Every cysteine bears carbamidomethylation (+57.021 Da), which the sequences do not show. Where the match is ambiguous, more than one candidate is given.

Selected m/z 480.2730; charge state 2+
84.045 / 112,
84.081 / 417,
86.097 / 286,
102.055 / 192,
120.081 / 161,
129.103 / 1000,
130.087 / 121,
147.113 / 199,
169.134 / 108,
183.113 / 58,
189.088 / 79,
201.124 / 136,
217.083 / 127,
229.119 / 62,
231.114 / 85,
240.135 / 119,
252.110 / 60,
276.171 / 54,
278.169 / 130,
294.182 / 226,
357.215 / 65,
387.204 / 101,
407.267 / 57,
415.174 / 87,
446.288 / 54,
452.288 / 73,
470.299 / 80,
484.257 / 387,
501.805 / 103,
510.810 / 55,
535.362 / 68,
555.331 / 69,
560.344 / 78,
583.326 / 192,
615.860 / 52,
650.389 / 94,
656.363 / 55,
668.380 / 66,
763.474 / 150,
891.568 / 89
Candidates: unidentified

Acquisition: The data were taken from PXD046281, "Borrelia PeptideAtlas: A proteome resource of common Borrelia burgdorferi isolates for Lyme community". Sample species: Borreliella burgdorferi.